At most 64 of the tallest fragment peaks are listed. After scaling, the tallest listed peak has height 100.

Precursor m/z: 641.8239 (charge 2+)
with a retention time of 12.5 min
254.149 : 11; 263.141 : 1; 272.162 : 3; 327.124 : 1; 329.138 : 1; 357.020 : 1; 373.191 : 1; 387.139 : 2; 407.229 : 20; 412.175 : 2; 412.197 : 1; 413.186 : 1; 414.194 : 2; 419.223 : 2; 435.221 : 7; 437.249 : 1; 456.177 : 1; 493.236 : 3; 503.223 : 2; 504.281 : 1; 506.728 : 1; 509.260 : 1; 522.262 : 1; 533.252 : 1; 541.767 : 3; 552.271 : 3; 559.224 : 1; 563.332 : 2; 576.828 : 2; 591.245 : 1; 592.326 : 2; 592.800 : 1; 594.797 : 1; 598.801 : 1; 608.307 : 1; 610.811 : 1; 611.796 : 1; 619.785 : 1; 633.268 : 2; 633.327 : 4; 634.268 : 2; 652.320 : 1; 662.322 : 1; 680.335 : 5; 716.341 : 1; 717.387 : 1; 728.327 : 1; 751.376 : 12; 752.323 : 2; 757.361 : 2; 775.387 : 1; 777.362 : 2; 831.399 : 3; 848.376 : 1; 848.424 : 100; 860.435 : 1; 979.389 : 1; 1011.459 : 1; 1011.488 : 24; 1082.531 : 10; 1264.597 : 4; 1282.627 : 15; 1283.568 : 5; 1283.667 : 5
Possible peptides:
#1 VTAYPAQDVYR, probability 0.99
Error: -1.6 ppm; Organism: Akkermansia muciniphila; Measured neutral mass: 1281.633 Da; Specificity: one end was not made by the enzyme; Order not fixed by the main ion series: V1-T2, V9-R11
Peak labels: 254.15 -> b3-18; 263.14 -> int VY; 272.16 -> b3; 407.23 -> a4; 435.22 -> b4; 437.25 -> y3; 533.25 -> y9-17^2; 541.77 -> y9^2; 552.27 -> y4; 662.32 -> y5-18; 680.34 -> y5; 751.38 -> y6; 831.40 -> y7-17; 848.42 -> y7; 1011.49 -> y8; 1082.53 -> y9

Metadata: The specimen is from Akkermansia muciniphila ATCC BAA-835. Sample conditions: strain: ATCC BAA-835; treatment: monoculture; medium: BHI base medium; material: cell pellet; time: 24 h. Cleaved with trypsin. Analysis was carried out on timsTOF Pro.